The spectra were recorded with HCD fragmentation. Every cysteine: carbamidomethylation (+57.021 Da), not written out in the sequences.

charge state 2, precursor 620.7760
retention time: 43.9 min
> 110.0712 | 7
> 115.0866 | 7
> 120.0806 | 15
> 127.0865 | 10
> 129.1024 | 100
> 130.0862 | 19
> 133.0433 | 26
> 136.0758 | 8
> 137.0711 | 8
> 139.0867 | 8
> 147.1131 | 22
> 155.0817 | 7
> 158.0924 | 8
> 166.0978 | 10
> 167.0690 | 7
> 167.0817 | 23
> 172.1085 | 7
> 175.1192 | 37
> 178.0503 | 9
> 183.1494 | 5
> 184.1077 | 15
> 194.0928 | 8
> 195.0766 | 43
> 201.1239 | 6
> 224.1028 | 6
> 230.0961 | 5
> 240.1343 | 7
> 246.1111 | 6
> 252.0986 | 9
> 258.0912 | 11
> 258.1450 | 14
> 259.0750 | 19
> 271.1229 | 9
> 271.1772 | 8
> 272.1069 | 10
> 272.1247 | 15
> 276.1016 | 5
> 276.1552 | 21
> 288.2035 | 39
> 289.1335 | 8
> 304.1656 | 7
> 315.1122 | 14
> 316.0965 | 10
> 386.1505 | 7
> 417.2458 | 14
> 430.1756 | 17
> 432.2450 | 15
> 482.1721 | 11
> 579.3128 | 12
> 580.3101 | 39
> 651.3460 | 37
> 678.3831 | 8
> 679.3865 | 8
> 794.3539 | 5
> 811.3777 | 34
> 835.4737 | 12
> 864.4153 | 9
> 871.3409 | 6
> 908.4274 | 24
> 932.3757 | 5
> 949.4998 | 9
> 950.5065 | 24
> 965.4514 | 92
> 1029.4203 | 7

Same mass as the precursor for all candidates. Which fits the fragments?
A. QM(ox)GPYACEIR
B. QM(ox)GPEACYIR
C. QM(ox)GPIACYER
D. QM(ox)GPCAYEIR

D

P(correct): 99%
What each peak is:
175.12: y1
288.20: y2
417.25: y3
580.31: y4
651.35: y5
811.38: y6
908.43: y7
965.45: y8
276.10: b2
430.18: b4
158.09: y1-NH3
271.18: y2-NH3
794.35: y6-NH3
258.09: b2-H2O
259.08: b2-NH3
315.11: b3-H2O
316.10: b3-NH3
127.09: internal GP-CO
155.08: internal GP
386.15: internal GPCA
133.04: immonium C(cam)
136.08: immonium Y